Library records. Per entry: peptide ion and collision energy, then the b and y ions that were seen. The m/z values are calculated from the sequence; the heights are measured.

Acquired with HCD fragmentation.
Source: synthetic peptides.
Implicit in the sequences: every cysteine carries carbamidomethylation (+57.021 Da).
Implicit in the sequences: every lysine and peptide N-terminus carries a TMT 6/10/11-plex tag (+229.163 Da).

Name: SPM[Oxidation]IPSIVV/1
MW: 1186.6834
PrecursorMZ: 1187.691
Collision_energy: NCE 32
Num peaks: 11
317.20 56 b1
414.26 1 b2
514.32 33 y5
561.29 70 b3
627.41 5 y6
674.37 100 b4
771.43 3 b5
858.46 15 b6
871.50 15 y8
971.54 26 b7
1070.61 16 b8

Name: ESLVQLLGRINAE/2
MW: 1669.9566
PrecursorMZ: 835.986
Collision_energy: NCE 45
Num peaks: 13
359.21 57 b1
446.24 71 b2
559.33 100 b3
602.33 4 y5
613.37 4 y11 2+
658.40 73 b4
772.43 8 y7
786.46 74 b5
885.52 6 y8
899.54 15 b6
1013.57 4 y9
1112.64 7 y10
1312.76 5 y12

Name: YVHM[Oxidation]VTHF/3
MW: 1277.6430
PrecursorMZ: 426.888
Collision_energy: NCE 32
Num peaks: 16
166.09 31 y1
303.15 24 y2
315.18 43 b3 2+
388.70 28 b4 2+
393.23 66 b1
404.19 13 y3
438.24 5 b5 2+
488.76 6 b6 2+
492.30 100 b2
503.26 6 y4
557.29 2 b7 2+
629.36 22 b3
650.30 5 y5
776.40 3 b4
875.46 2 b5
976.51 3 b6

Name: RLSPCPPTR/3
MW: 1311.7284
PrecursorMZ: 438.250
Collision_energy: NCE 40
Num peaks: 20
175.12 100 y1
193.64 32 b1 2+
235.64 9 y4 2+
250.18 3 b2 2+
276.17 6 y2
293.70 14 b3 2+
342.22 5 b4 2+
364.18 3 y6 2+
373.22 37 y3
386.27 13 b1
422.24 63 b5 2+
470.27 90 y4
470.77 11 b6 2+
519.29 4 b7 2+
569.82 6 b8 2+
630.30 16 y5
727.36 22 y6
814.39 7 y7
843.47 6 b5
927.47 7 y8

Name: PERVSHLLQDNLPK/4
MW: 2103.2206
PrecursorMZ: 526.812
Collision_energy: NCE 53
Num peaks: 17
237.17 18 y2 2+
306.69 9 b3 2+
356.22 3 b4 2+
376.28 81 y1
399.74 12 b5 2+
408.24 1 y5 2+
436.26 1 y9 3+
456.27 10 b2
468.27 75 b6 2+
473.33 100 y2
524.81 20 b7 2+
581.35 11 b8 2+
612.37 4 b3
645.38 2 b9 2+
702.89 3 b10 2+
798.47 7 b5
935.53 7 b6

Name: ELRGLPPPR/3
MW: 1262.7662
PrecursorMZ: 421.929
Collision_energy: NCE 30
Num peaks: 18
175.12 24 y1
233.64 23 y4 2+
272.17 5 y2
314.70 24 b3 2+
343.21 14 b4 2+
359.21 25 b1
369.22 19 y3
396.75 2 y7 2+
399.76 100 b5 2+
448.28 22 b6 2+
453.29 59 y8 2+
466.28 59 y4
472.30 7 b2
496.81 19 b7 2+
545.33 10 b8 2+
579.36 5 y5
636.38 17 y6
798.50 1 b5

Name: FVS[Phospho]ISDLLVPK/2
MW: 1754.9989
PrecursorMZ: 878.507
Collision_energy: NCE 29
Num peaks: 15
376.28 9 y1
377.24 9 b1
473.33 100 y2
476.31 10 b2
572.40 12 y3
685.48 4 y4
690.39 2 y10 2+
798.57 9 y5
913.59 4 y6
958.45 6 b6
1000.62 6 y7
1071.53 3 b7
1113.71 4 y8
1184.62 5 b8
1283.68 9 b9

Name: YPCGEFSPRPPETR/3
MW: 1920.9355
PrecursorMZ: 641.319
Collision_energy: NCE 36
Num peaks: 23
175.12 56 y1
276.17 100 y2
300.16 7 y5 2+
393.23 69 b1
426.74 7 y7 2+
470.25 3 y8 2+
502.26 7 y4
543.79 33 y9 2+
599.31 61 y5
608.31 3 y10 2+
636.82 4 y11 2+
650.32 13 b3
662.32 16 b9 2+
707.34 18 b4
710.85 4 b10 2+
716.84 5 y12 2+
765.36 79 y13 2+
823.90 42 b12 2+
836.38 53 b5
874.42 11 b13 2+
983.45 8 b6
1070.48 13 b7
1167.53 2 b8

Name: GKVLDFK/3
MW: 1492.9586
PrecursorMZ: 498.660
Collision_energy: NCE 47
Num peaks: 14
287.19 25 b1
322.73 24 b2 2+
372.26 18 b3 2+
376.28 47 y1
428.80 12 b4 2+
486.32 77 b5 2+
523.34 100 y2
559.85 4 b6 2+
638.37 24 y3
644.45 12 b2
743.52 7 b3
751.46 19 y4
850.52 6 y5
971.63 6 b5